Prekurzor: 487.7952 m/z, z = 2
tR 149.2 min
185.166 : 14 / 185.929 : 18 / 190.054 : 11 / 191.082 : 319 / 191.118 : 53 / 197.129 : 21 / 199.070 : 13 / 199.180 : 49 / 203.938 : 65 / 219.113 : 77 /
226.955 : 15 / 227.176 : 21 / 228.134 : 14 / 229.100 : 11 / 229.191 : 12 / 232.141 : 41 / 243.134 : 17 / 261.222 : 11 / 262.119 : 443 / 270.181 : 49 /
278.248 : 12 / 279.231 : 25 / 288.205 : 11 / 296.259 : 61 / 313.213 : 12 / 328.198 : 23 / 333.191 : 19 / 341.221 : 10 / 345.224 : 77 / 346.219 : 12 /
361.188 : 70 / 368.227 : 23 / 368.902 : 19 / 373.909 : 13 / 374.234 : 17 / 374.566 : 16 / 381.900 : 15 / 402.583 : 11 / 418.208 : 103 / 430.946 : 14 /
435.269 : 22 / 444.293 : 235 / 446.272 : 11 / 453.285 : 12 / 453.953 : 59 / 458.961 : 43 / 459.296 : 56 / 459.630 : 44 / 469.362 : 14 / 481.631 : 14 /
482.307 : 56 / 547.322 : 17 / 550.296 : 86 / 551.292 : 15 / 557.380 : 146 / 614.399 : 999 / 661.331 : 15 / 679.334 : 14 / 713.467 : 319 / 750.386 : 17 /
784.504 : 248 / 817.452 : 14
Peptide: [+43.0058]-FAVGIVIGR [0.99]
Calculated mass: 973.5709 Da
Precursor mass error: +5.1 ppm
Explained intensity: 73%
Bonds covered: 7 of 8
Measured neutral mass: 973.576 Da
Ion assignments:
185.166 : 14 [?] / 185.929 : 18 [?] / 190.054 : 11 [?] / 191.082 : 319 [b1] / 191.118 : 53 [?] / 197.129 : 21 [?] / 199.070 : 13 [?] / 199.180 : 49 [?] / 203.938 : 65 [?] / 219.113 : 77 [?] /
226.955 : 15 [?] / 227.176 : 21 [?] / 228.134 : 14 [int. AVG] / 229.100 : 11 [?] / 229.191 : 12 [?] / 232.141 : 41 [y2] / 243.134 : 17 [?] / 261.222 : 11 [?] / 262.119 : 443 [b2] / 270.181 : 49 [int. VGI] /
278.248 : 12 [?] / 279.231 : 25 [?] / 288.205 : 11 [?] / 296.259 : 61 [?] / 313.213 : 12 [?] / 328.198 : 23 [y3-NH3] / 333.191 : 19 [a3] / 341.221 : 10 [int. AVGI] / 345.224 : 77 [y3] / 346.219 : 12 [?] /
361.188 : 70 [b3] / 368.227 : 23 [?] / 368.902 : 19 [?] / 373.909 : 13 [?] / 374.234 : 17 [?] / 374.566 : 16 [?] / 381.900 : 15 [?] / 402.583 : 11 [?] / 418.208 : 103 [b4] / 430.946 : 14 [?] /
435.269 : 22 [?] / 444.293 : 235 [y4] / 446.272 : 11 [?] / 453.285 : 12 [?] / 453.953 : 59 [?] / 458.961 : 43 [?] / 459.296 : 56 [?] / 459.630 : 44 [?] / 469.362 : 14 [?] / 481.631 : 14 [?] /
482.307 : 56 [?] / 547.322 : 17 [?] / 550.296 : 86 [?] / 551.292 : 15 [?] / 557.380 : 146 [y5] / 614.399 : 999 [y6] / 661.331 : 15 [?] / 679.334 : 14 [?] / 713.467 : 319 [y7] / 750.386 : 17 [?] /
784.504 : 248 [y8] / 817.452 : 14 [?]

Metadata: organism=Homo sapiens. The sample: run type: fraction series; material: cell lysate tryptic digest; method: 2D SCX-RP UHPLC-MS/MS, long gradients; fraction: SCX 5 mM salt step. Peptides were generated by digestion with trypsin. Ion dissociation was performed by HCD.